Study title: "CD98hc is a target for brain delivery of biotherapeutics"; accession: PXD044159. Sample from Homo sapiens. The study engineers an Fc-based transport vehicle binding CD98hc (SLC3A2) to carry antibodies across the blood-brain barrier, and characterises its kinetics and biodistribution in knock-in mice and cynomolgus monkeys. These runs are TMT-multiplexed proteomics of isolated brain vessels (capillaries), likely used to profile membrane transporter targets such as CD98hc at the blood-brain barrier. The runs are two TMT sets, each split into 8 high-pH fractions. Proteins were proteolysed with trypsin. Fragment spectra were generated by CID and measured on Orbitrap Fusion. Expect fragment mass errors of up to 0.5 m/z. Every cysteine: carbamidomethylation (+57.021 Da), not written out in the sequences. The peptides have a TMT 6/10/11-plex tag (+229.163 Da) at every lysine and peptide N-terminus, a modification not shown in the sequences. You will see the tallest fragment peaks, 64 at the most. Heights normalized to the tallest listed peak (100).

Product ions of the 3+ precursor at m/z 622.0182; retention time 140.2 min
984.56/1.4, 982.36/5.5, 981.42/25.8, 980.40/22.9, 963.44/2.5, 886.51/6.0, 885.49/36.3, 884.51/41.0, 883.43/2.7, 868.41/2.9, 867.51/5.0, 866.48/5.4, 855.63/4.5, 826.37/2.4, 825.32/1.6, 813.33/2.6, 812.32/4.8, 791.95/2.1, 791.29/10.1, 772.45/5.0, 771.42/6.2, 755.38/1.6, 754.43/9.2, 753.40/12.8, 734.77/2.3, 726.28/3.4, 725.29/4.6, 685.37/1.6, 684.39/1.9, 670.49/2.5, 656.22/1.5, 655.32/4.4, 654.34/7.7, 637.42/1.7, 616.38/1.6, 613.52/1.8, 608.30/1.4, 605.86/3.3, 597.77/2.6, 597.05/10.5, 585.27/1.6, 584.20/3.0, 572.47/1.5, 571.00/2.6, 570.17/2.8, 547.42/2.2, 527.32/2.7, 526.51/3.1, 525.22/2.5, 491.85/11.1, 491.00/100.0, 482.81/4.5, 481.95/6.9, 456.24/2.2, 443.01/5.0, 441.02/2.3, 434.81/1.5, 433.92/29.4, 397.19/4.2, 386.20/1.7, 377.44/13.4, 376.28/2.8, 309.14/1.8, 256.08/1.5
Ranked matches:
#1 VLELSIPASAEQIQH: high, 99%
Modified residues: only the fixed ones | Error: +1.2 ppm | Matched intensity: 64% | Backbone bonds with an ion: 10 of 14 | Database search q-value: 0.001 | From protein: Laminin subunit beta-2 (LAMB2, P55268) | Organism: Homo sapiens | Neutral mass: 1863.033 Da | Termini: one end was not made by the enzyme | Order taken from the database: V1-L4, Q14-H15
Matched peaks: 397.19 is y3 | 433.92 is y8-NH3^2 or b6-H2O^2 | 491.00 is y9^2 | 525.22 is y4 | 547.42 is y10^2 | 597.05 is b10-H2O^2 | 605.86 is b10^2 | 654.34 is y5 | 670.49 is b11^2 | 684.39 is b4 | 725.29 is y6 | 753.40 is b5-H2O | 771.42 is b5 | 791.29 is b13^2 | 812.32 is y7 | 813.33 is y7 M+1 | 866.48 is b6-H2O | 883.43 is y8 | 884.51 is b6 | 980.40 is y9 | 981.42 is b7 | 982.36 is b7 M+1